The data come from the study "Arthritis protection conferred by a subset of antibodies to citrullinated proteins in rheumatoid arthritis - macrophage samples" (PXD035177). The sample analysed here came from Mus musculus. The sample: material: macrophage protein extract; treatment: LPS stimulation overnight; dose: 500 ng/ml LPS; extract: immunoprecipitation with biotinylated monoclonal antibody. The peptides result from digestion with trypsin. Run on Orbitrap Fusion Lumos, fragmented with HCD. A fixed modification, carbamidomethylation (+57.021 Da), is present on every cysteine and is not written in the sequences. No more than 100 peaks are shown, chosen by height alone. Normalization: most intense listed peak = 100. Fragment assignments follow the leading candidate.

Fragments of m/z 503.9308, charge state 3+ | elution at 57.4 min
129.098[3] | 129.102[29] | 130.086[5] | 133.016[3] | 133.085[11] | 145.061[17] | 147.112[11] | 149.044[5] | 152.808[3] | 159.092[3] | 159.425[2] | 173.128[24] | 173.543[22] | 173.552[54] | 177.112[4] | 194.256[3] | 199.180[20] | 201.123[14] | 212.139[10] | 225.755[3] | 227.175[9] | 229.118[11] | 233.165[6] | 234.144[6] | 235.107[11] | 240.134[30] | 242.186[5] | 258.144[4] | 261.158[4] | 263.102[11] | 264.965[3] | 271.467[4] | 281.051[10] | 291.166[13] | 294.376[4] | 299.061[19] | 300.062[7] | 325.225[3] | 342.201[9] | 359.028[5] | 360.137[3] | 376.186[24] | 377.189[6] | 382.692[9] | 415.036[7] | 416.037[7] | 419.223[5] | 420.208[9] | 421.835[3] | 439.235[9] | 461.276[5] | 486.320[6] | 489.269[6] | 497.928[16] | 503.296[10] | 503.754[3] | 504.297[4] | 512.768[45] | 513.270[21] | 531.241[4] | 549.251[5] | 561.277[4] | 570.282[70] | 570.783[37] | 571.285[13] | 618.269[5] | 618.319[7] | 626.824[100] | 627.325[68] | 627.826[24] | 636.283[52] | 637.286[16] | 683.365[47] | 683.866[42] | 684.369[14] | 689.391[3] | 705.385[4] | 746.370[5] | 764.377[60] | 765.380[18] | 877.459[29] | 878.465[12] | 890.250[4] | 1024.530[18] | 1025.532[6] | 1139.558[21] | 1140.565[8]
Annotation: 129.102 -> y1-H2O, 130.086 -> y1-NH3, 145.061 -> b2, 147.112 -> y1, 173.128 -> int(SL-CO), 199.180 -> int(LL-CO), 201.123 -> int(SL), 227.175 -> int(LL), 229.118 -> int(LD), 233.165 -> int(FL-CO), 234.144 -> y2, 235.107 -> int(DF-CO), 240.134 -> b3-H2O, 242.186 -> int(LK), 258.144 -> b3, 261.158 -> int(FL), 263.102 -> int(DF), 291.166 -> y3, 342.201 -> int(LLD), 376.186 -> int(LDF), 377.189 -> int(LDF) iso1, 382.692 -> y7^2+, 420.208 -> y4, 439.235 -> y8^2+, 489.269 -> int(LLDF), 497.928 -> prec-H2O^3+, 512.768 -> y9^2+, 513.270 -> y9^2+ iso1, 531.241 -> y5-H2O, 549.251 -> y5, 561.277 -> y10-H2O^2+, 570.282 -> y10^2+, 570.783 -> y10^2+ iso1, 571.285 -> y10^2+ iso2, 618.269 -> y6-H2O, 626.824 -> y11^2+, 627.325 -> y11^2+ iso1, 627.826 -> y11^2+ iso2, 636.283 -> y6, 637.286 -> y6 iso1, 683.365 -> y12^2+, 683.866 -> y12^2+ iso1, 684.369 -> y12^2+ iso2, 746.370 -> y7-H2O, 764.377 -> y7, 765.380 -> y7 iso1, 877.459 -> y8, 878.465 -> y8 iso1, 1024.530 -> y9, 1025.532 -> y9 iso1, 1139.558 -> y10, 1140.565 -> y10 iso1
Shortlist:
- GSLLDFLKSEEGSK | confident, 99%
Molecular formula: C66H108N16O24 | Intensity explained: 81% | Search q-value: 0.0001 | Protein: Tyrosine-protein kinase HCK (Hck, P08103) | Position in protein: 337-350 | Organism: Mus musculus | Residues the ladder does not order: G1-S2